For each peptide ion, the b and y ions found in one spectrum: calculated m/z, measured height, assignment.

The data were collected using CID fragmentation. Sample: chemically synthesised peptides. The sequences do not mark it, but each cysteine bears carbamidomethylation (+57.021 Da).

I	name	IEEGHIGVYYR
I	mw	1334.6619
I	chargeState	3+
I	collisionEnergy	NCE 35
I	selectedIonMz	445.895
"m/z","rel. int.","label"
"243.1339","13","b2"
"338.1823","1","y2"
"340.1741","2","b6++"
"372.1765","1","b3"
"385.7134","4","y6++"
"418.2191","2","b8++"
"454.2429","5","y7++"
"482.7536","9","y8++"
"501.2456","4","y3"
"547.2749","100","y9++"
"566.2569","5","b5"
"600.3140","2","y4"
"611.7962","32","y10++"
"657.3355","10","y5"
"770.4196","2","y6"
END

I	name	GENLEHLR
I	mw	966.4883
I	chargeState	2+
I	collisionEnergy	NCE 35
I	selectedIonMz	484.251
"m/z","rel. int.","label"
"175.1190","9","y1"
"187.0713","11","b2"
"288.2030","22","y2"
"301.1143","20","b3"
"334.1979","4","y5++"
"391.2194","100","y6++"
"397.1956","2","b7++"
"414.1983","10","b4"
"425.2619","50","y3"
"455.7407","7","y7++"
"543.2409","6","b5"
"554.3045","83","y4"
"667.3886","32","y5"
"680.2998","15","b6"
"781.4315","31","y6"
"793.3839","19","b7"
END

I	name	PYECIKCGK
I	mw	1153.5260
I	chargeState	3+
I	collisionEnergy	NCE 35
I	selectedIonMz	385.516
"m/z","rel. int.","label"
"147.1128","1","y1"
"204.1343","2","y2"
"246.6336","2","y4++"
"261.1234","5","b2"
"303.1756","1","y5++"
"364.1649","12","y3"
"390.1660","2","b3"
"447.7122","23","y7++"
"476.2068","3","b7++"
"492.2599","12","y4"
"504.7175","4","b8++"
"529.2439","100","y8++"
"550.1966","6","b4"
"605.3439","4","y5"
"663.2807","2","b5"
"765.3746","7","y6"
END

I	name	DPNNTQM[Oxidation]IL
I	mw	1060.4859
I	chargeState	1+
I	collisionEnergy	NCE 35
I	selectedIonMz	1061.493
"m/z","rel. int.","label"
"392.2214","2","y3"
"441.1729","2","b4"
"520.2800","4","y4"
"542.2205","5","b5"
"621.3276","2","y5"
"670.2791","14","b6"
"735.3705","6","y6"
"817.3145","22","b7"
"849.4135","13","y7"
"930.3986","100","b8"
"946.4662","6","y8"
END

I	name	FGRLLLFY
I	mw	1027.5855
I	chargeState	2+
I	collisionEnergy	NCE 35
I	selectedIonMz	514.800
"m/z","rel. int.","label"
"182.0812","38","y1"
"329.1496","74","y2"
"350.7289","3","b6++"
"361.1983","4","b3"
"424.2631","67","b7++"
"442.2336","12","y3"
"474.2823","4","b4"
"555.3177","2","y4"
"587.3664","30","b5"
"668.4018","2","y5"
"700.4504","92","b6"
"824.5029","1","y6"
"847.5189","100","b7"
END

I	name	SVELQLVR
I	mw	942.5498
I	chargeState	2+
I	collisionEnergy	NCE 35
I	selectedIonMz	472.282
"m/z","rel. int.","label"
"175.1190","15","y1"
"187.1077","27","b2"
"274.1874","24","y2"
"316.1503","13","b3"
"379.2320","20","y6++"
"387.2714","17","y3"
"429.2344","17","b4"
"515.3300","22","y4"
"557.2930","9","b5"
"628.4141","26","y5"
"670.3770","17","b6"
"757.4567","100","y6"
"769.4454","15","b7"
END

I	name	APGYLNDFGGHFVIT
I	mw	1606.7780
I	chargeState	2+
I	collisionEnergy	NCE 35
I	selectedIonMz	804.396
"m/z","rel. int.","label"
"502.2660","2","b5"
"565.2567","10","b11++"
"610.3090","2","y11++"
"616.3090","5","b6"
"638.7909","21","b12++"
"673.3668","7","y6"
"688.3251","87","b13++"
"691.8406","5","y12++"
"720.3513","3","y13++"
"730.3882","15","y7"
"731.3359","16","b7"
"744.8671","100","b14++"
"768.8777","8","y14++"
"877.4567","4","y8"
"878.4043","2","b8"
"935.4258","2","b9"
"992.4472","4","b10"
"1106.5265","4","y10"
"1129.5061","4","b11"
"1219.6106","3","y11"
"1276.5746","2","b12"
"1375.6429","4","b13"
END

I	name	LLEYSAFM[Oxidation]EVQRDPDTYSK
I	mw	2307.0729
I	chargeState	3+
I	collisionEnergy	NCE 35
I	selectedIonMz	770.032
"m/z","rel. int.","label"
"227.1754","3","b2"
"356.2180","4","b3"
"491.2354","3","y8++"
"498.2558","1","y4"
"519.2813","2","b4"
"555.2647","2","y9++"
"604.7990","2","y10++"
"606.3134","1","b5"
"669.3203","2","y11++"
"677.3505","3","b6"
"710.3356","6","y6"
"742.3661","3","b12++"
"742.8380","6","y12++"
"799.8796","5","b13++"
"816.3721","16","y13++"
"851.8907","14","y14++"
"895.4067","31","y15++"
"976.9384","46","y16++"
"1041.4597","100","y17++"
"1098.0017","6","y18++"
END

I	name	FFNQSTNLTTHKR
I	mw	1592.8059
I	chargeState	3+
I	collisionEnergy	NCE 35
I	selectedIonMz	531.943
"m/z","rel. int.","label"
"295.1441","7","b2"
"409.1870","2","b3"
"435.2512","1","y7++"
"485.7751","2","y8++"
"593.3204","5","y10++"
"642.3682","6","y5"
"650.3419","100","y11++"
"710.3544","1","b12++"
"723.8760","12","y12++"
"725.3253","2","b6"
END

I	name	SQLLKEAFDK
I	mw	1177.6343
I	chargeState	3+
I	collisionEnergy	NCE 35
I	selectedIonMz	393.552
"m/z","rel. int.","label"
"147.1128","2","y1"
"216.0979","16","b2"
"262.1397","2","y2"
"285.6841","4","b5++"
"329.1819","6","b3"
"350.2054","5","b6++"
"369.1951","6","y6++"
"385.7240","7","b7++"
"409.2082","5","y3"
"425.7371","15","y7++"
"442.2660","2","b4"
"459.2582","1","b8++"
"480.2453","4","y4"
"482.2791","100","y8++"
"516.7717","8","b9++"
"546.3084","3","y9++"
"609.2878","3","y5"
"737.3828","1","y6"
END

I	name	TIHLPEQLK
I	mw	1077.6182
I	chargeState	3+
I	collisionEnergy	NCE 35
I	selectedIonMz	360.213
"m/z","rel. int.","label"
"147.1128","2","y1"
"215.1390","5","b2"
"233.1446","5","b4++"
"259.1526","2","y4++"
"260.1969","5","y2"
"281.6710","4","b5++"
"307.6790","64","y5++"
"346.1923","13","b6++"
"352.1979","26","b3"
"364.2211","4","y6++"
"388.2554","12","y3"
"410.2216","4","b7++"
"432.7505","100","y7++"
"465.2820","13","b4"
"466.7636","5","b8++"
"489.2926","99","y8++"
"517.2980","9","y4"
"614.3508","32","y5"
"691.3774","1","b6"
"727.4349","6","y6"
"819.4359","2","b7"
END

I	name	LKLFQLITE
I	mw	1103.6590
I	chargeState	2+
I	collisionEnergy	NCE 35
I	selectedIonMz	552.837
"m/z","rel. int.","label"
"242.1863","8","b2"
"249.1081","49","y2"
"355.2704","3","b3"
"362.1922","8","y3"
"428.7864","2","b7++"
"475.2762","19","y4"
"479.3102","15","b8++"
"496.2948","2","y8++"
"502.3388","20","b4"
"603.3348","15","y5"
"630.3973","20","b5"
"743.4814","23","b6"
"750.4033","6","y6"
"856.5655","100","b7"
"863.4873","18","y7"
"957.6132","27","b8"
END

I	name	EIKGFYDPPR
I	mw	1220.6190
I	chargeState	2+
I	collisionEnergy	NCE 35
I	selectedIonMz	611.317
"m/z","rel. int.","label"
"175.1190","2","y1"
"369.2245","100","y3"
"490.2534","9","y8++"
"546.7955","11","y9++"
"575.3188","2","b5"
"647.3148","3","y5"
"794.3832","1","y6"
"851.4046","9","y7"
"853.4091","53","b7"
END

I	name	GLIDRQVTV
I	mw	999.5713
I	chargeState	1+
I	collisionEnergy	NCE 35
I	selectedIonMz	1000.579
"m/z","rel. int.","label"
"399.2238","2","b4"
"446.2609","2","y4"
"555.3250","31","b5"
"602.3621","100","y5"
"683.3835","8","b6"
"717.3890","3","y6"
"782.4519","10","b7"
"830.4730","3","y7"
"883.4996","23","b8"
"943.5571","2","y8"
END